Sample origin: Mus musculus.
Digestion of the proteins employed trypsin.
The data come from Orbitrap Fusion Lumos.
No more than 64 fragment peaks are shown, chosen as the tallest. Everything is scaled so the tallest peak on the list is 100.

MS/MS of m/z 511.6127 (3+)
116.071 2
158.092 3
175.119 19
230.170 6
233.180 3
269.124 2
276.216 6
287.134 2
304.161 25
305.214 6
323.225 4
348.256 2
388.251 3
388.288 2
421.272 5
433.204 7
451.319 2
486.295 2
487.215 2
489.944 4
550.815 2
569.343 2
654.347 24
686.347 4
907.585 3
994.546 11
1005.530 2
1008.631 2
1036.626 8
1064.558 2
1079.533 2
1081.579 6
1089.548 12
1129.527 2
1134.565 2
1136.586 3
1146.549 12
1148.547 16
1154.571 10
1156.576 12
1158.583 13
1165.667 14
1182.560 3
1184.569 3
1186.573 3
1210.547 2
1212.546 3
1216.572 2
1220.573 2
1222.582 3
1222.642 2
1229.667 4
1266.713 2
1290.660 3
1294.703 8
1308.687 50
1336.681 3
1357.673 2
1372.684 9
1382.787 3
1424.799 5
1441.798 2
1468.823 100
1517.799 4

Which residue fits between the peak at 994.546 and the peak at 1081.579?
The match is serine (S): gap 87.033, residue mass 87.032.

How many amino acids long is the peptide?
Peptide length = 7 residues.

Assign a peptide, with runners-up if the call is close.
[+304.2071]-M[+15.9949]SK[+304.2071]EEER 0.99

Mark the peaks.
y2 = 304.161, y1 = 175.119, b5-64 = 1165.667, y5 = 994.546, b6-64 = 1294.703, b4-64 = 1036.626, y3 = 433.204, tag ion = 305.214, y6 = 1081.579, b5 = 1229.667, y1-17 = 158.092, b3-64 = 907.585, y2-17 = 287.134, b4^2 = 550.815, b3^2 = 486.295, y6-17 = 1064.558

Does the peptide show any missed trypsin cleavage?
It contains 1, located after K3.

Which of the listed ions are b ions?
b3, b4 and b5.